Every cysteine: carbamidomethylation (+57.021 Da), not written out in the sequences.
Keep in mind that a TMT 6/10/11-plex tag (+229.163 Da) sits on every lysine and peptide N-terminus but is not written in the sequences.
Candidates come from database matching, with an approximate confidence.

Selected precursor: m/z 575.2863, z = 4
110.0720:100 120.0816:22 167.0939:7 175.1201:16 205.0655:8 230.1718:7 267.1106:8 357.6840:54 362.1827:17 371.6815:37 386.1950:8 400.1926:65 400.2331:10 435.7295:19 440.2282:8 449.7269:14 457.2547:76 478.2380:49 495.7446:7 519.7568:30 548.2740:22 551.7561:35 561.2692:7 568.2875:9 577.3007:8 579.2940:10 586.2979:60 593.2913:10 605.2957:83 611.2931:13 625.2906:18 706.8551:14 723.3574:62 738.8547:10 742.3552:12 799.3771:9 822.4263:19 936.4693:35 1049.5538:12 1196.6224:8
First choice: CGTGHGVGM[Oxidation]FLNVHEGPQR
Match confidence: high
Modifications: oxidation on M9
Elemental formula: C94[13C]4H153N30[15N]O29S2
Error: +7.1 ppm
Matched intensity: 82%
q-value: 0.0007
Protein: Peptidase M24 (Dhaf_4587, B8FWU0)
Position in protein: 465-483
Protein's organism: Desulfitobacterium hafniense
Neutral mass: 2297.116 Da
Order not shown by the fragments: C1-T3, P17-Q18
Fragment matches: immonium H 110.0720, b4 605.2957, y4 457.2547, b6++ 400.1926, y6 723.3574, y5 586.2979, b8++ 478.2380, b5++ 371.6815, y8 936.4693, b9++ 551.7561, immonium F 120.0816, b3 548.2740, y7 822.4263, b10++ 625.2906, y6++ 362.1827, y1 175.1201, b7++ 449.7269, b5 742.3552, y9 1049.5538, b12++ 738.8547, y3 400.2331, y5-H2O 568.2875, b6 799.3771, y4-NH3 440.2282, internal HE 267.1106, a4 577.3007, internal GM[Oxidation] 205.0655, y10 1196.6224, cleaved tag 230.1718

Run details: The sample was sourced from Desulfitobacterium hafniense DCB-2. Recorded for this sample: strain: DCB-2; material: cells; extract: OFF-Gel peptide fraction; fraction: 10. The protease here was trypsin. The measurements used Orbitrap Fusion Lumos as the mass spectrometer and HCD for fragmentation.